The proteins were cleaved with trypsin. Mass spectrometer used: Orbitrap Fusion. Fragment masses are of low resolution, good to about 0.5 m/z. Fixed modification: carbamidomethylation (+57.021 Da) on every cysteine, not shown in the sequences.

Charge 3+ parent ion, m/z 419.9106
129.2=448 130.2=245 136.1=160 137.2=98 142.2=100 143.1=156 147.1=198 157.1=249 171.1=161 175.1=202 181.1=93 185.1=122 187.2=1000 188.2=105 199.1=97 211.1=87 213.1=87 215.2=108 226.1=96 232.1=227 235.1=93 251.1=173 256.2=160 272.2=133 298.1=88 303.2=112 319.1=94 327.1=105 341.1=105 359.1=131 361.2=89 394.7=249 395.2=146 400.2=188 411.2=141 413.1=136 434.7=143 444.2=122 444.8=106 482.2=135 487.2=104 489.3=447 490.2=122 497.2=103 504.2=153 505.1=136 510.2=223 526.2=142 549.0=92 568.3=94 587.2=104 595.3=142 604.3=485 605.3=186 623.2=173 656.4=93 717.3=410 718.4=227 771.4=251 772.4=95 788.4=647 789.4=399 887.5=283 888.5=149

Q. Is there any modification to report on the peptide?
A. No, there is none to report.

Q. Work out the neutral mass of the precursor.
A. Using (m/z − 1.00728) × 3, the mass is 1256.710 Da.

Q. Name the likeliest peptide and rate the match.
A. TIGVVALDKEGR
Est. probability: 0.99

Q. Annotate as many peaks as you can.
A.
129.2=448 [?] 130.2=245 [?] 136.1=160 [?] 137.2=98 [?] 142.2=100 [?] 143.1=156 [?] 147.1=198 [?] 157.1=249 [y1-H2O] 171.1=161 [?] 175.1=202 [y1] 181.1=93 [?] 185.1=122 [?] 187.2=1000 [a2] 188.2=105 [?] 199.1=97 [?] 211.1=87 [?] 213.1=87 [?] 215.2=108 [b2] 226.1=96 [?] 232.1=227 [y2] 235.1=93 [?] 251.1=173 [?] 256.2=160 [?] 272.2=133 [b3] 298.1=88 [?] 303.2=112 [?] 319.1=94 [?] 327.1=105 [?] 341.1=105 [?] 359.1=131 [y6(2+)] 361.2=89 [y3] 394.7=249 [y7(2+)] 395.2=146 [?] 400.2=188 [?] 411.2=141 [?] 413.1=136 [?] 434.7=143 [?] 444.2=122 [y8(2+)] 444.8=106 [?] 482.2=135 [?] 487.2=104 [?] 489.3=447 [y4] 490.2=122 [y4 13C] 497.2=103 [?] 504.2=153 [?] 505.1=136 [?] 510.2=223 [?] 526.2=142 [?] 549.0=92 [?] 568.3=94 [?] 587.2=104 [y5-NH3] 595.3=142 [?] 604.3=485 [y5] 605.3=186 [y5 13C] 623.2=173 [?] 656.4=93 [?] 717.3=410 [y6] 718.4=227 [y6 13C] 771.4=251 [?] 772.4=95 [?] 788.4=647 [y7] 789.4=399 [y7 13C] 887.5=283 [y8] 888.5=149 [y8 13C]